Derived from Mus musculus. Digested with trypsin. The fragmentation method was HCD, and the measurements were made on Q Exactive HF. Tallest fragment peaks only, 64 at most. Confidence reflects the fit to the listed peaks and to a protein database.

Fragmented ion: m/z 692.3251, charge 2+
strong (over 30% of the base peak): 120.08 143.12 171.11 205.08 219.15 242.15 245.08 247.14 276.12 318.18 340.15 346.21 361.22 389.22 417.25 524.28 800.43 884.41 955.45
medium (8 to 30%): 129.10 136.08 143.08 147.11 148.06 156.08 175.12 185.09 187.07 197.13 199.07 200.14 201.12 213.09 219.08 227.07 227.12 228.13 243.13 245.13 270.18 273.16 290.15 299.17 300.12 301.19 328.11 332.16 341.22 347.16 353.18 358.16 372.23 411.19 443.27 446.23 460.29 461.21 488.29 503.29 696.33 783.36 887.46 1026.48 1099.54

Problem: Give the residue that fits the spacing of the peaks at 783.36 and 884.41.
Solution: Between the peaks lies a gap of 101.05, matching threonine (T), for which the residue mass is 101.05.

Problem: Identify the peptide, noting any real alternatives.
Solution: EDLAATSGDSVYR
P(correct): 0.99
Could also be: -

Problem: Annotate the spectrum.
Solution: 175.12 y1; 524.28 y4; 696.33 y6; 783.36 y7; 884.41 y8; 955.45 y9; 1026.48 y10; 245.08 b2; 358.16 b3; 227.07 b2-18; 340.15 b3-18; 411.19 b4-18; 136.08 imm Y

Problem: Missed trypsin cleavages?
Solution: None.